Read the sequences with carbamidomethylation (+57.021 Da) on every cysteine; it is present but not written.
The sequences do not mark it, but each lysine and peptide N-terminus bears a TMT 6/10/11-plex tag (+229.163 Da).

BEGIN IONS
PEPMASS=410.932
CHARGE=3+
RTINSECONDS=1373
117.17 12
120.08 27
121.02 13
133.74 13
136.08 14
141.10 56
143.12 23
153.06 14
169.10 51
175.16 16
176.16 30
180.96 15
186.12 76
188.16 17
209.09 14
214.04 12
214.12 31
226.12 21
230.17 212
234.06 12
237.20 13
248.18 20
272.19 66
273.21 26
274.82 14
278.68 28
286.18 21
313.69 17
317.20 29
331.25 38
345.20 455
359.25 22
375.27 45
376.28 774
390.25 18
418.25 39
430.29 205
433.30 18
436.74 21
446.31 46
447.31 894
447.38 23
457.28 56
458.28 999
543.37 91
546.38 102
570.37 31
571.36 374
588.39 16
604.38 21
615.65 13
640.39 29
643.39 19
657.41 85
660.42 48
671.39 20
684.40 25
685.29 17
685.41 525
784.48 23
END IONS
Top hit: EVLNVAK
Posterior probability: 65%
Other contenders: EVLNAVK - 10%
Precursor neutral mass: 1229.774 Da
Ions assigned, assuming the first: 458.28 [b2]; 447.31 [y2]; 376.28 [y1]; 685.41 [b4]; 571.36 [b3]; 230.17 [intact tag]; 430.29 [a2]; 546.38 [y3]; 543.37 [a3]; 657.41 [a4]; 186.12 [int. NV-CO]; 660.42 [y4]; 214.12 [int. NV]; 784.48 [b5]; 359.25 [y1-NH3]; 643.39 [y4-NH3]

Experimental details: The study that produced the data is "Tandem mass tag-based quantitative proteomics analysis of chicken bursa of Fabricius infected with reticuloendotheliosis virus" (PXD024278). The sample was prepared from Gallus gallus. Conditions of this sample: strain: specific-pathogen-free chicken; material: bursa of Fabricius; fraction: 5. Digestion: trypsin. Tandem mass spectra were obtained on Q Exactive Plus by means of HCD fragmentation.